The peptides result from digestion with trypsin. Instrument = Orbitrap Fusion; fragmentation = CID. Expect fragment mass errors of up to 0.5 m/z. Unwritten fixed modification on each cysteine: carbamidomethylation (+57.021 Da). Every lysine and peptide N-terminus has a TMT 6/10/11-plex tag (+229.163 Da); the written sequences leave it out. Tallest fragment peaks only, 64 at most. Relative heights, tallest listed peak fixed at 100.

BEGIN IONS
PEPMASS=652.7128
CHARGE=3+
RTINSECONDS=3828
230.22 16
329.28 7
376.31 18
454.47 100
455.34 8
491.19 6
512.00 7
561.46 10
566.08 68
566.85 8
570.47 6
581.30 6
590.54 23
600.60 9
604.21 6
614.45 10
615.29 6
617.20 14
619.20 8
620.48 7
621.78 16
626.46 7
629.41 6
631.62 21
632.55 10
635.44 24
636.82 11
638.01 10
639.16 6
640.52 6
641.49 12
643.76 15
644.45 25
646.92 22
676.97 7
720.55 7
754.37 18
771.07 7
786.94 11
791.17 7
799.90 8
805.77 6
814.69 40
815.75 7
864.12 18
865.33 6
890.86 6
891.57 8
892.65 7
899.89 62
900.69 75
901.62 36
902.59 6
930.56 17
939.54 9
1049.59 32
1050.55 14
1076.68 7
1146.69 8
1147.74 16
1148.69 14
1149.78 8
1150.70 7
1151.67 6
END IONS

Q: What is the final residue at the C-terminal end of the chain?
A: It is lysine (K).

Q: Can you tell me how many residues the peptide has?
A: Peptide length = 13 residues.

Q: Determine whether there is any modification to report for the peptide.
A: No, none to report.

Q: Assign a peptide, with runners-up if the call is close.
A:
1. VSTSGSSVDSSKK [99%]

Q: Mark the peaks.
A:
454.47 y4 2+
814.69 y12 2+
1049.59 b9
646.92 parent-H2O 3+
376.31 y1
1050.55 b9 isotope
561.46 y6 2+
720.55 y10 2+
676.97 y9 2+
329.28 b1
791.17 b12 2+
771.07 y11 2+
512.00 y5 2+
604.21 b4